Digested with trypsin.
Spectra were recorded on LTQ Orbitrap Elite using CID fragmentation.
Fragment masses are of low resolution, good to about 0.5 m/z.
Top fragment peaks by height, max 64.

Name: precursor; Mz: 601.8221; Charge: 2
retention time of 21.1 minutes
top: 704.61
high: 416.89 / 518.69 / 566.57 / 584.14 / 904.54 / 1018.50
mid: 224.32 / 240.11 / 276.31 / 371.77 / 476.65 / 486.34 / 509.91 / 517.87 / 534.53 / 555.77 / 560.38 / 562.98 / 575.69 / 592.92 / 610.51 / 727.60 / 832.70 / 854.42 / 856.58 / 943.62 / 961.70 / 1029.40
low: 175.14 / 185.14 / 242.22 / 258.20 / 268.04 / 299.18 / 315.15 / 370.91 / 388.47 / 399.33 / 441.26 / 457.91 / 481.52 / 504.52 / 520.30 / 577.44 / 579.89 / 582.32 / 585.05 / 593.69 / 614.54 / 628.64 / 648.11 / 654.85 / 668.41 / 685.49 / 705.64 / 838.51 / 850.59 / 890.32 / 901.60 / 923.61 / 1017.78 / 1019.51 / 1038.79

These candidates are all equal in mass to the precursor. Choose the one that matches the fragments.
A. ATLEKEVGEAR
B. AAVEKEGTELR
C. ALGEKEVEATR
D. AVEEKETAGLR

(C)
Matched ions (b and y): 2 for A, 15 for B, 19 for C and 3 for D.

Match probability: 99%
Peaks accounted for:
y1+ 175.14
b2+ 185.14
b3-H2O+ 224.32
b3+ 242.22
y2+ 276.31
y7++ 416.89
y4+ 476.65
b5-H2O+ or y8++ 481.52
y9++ 509.91
y10++ 566.57
y5+ 575.69
precursor-H2O++ 592.92
b6-H2O+ 610.51
b6+ 628.64
y6+ 704.61
y6+ iso1 705.64
b7+ 727.60
y7+ 832.70
b8-H2O+ 838.51
b8+ 856.58
y8-H2O+ 943.62
y8+ 961.70
y9+ 1018.50
y9+ iso1 1019.51